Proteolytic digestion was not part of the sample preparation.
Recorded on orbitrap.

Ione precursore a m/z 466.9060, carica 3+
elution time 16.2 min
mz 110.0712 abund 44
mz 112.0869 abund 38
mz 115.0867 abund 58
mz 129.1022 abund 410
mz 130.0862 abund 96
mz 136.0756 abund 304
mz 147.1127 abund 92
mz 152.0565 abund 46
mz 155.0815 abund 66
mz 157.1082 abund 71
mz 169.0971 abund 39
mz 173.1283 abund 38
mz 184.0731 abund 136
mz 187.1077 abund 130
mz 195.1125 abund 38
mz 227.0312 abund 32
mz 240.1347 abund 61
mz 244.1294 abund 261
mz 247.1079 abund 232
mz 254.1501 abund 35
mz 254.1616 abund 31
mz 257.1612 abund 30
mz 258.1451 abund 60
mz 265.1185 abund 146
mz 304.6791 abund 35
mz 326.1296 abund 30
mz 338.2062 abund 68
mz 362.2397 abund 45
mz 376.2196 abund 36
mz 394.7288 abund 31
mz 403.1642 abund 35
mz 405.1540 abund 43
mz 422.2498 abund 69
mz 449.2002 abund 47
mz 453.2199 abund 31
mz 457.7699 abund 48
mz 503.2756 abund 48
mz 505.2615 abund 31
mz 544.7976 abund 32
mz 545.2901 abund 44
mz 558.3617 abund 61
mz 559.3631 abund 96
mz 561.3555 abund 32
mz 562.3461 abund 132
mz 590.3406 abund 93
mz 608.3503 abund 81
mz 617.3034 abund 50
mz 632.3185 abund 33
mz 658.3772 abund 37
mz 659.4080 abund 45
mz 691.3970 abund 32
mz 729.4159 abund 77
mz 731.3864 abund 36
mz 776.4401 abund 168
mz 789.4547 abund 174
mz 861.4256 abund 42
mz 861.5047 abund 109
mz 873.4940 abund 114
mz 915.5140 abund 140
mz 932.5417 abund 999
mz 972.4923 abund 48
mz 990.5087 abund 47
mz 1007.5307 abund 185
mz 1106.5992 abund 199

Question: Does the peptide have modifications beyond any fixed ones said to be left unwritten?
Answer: None to report.

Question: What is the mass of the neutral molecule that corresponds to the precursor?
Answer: Subtract 1.00728 from the m/z and multiply the result by 3: 1397.696 Da.

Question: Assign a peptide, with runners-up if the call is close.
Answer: EYVSRMKETQK
Confidence: 0.99

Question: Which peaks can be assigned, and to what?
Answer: 112.0869 [imm(R-NH3)] | 129.1022 [y1-H2O] | 130.0862 [y1-NH3] | 136.0756 [imm(Y)] | 147.1127 [y1] | 244.1294 [y4-H2O++] | 257.1612 [y2-H2O] | 258.1451 [y2-NH3] | 265.1185 [a2] | 376.2196 [y3] | 503.2756 [int(SRMK)] | 505.2615 [y4] | 544.7976 [y9-H2O++] | 545.2901 [y9-NH3++] | 617.3034 [b5-H2O] | 990.5087 [y8-NH3] | 1007.5307 [y8] | 1106.5992 [y9]

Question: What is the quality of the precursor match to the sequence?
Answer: theoretical_mz=466.9064; error=-0.8 ppm.

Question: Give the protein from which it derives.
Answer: Heat shock protein HSP 90-beta (HSP90AB1, P08238), residues 471 to 481.

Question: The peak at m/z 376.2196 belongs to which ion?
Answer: The ion observed at m/z 376.2196 is y3. It represents the last 3 residues (TQK), charge 1+.

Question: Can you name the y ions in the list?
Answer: y1, y3, y4, y8 and y9.